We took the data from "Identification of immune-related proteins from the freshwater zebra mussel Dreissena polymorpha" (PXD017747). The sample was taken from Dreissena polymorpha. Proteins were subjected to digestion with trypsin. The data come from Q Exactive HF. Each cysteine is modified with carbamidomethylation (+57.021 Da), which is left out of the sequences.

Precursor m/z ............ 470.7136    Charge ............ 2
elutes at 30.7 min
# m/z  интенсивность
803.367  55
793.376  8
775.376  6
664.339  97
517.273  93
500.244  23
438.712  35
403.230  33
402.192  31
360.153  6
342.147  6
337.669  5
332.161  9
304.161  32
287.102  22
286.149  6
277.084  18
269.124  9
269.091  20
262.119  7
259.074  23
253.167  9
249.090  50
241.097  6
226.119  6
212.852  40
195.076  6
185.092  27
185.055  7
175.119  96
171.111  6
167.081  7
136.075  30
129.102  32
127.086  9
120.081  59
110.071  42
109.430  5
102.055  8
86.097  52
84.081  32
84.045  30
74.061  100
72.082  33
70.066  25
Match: M(+15.99)EFNVER (confident)
Calculated mass: 939.4120 Da; Cleavages seen: 6 of 6; Measured neutral mass: 939.413 Da; Residues whose order the peaks leave open: none
Matched peaks:
175.119  y1
304.161  y2
403.230  y3
517.273  y4
664.339  y5
793.376  y6
277.084  b2
286.149  y2-H2O
500.244  y4-NH3
775.376  y6-H2O
259.074  b2-H2O
360.153  b3-CH4SO
249.090  a2
438.712  precursor-CH4SO(2+)
262.119  int FN
72.082  V immonium
84.045  E-H2O immonium
102.055  E immonium
120.081  F immonium